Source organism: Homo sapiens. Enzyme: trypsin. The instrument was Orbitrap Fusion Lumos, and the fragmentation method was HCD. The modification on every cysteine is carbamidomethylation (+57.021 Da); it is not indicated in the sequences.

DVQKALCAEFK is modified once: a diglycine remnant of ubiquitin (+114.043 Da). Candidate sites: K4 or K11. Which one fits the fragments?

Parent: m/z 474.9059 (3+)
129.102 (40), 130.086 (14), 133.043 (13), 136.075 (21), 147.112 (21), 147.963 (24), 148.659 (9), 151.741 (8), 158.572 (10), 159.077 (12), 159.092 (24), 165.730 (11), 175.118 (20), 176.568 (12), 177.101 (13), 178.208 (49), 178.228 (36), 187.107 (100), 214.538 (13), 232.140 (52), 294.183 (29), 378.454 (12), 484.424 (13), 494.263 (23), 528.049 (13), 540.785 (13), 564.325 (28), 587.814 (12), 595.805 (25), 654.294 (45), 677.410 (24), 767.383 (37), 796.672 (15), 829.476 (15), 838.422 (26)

Ion evidence (y2 at 294.183, y5 at 654.294 and y6 at 767.383) fits K4, not K11. The peptide is DVQK(+114.04)ALCAEFK; the site is K4.

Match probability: 0.99
Assigned peaks:
- y1, 147.11
- y2, 294.18
- y4, 494.26
- y5, 654.29
- y6, 767.38
- y7, 838.42
- y8 2+, 540.79
- y1-H2O, 129.10
- y1-NH3, 130.09
- y9-H2O 2+, 595.81
- a2, 187.11
- C(cam) immonium, 133.04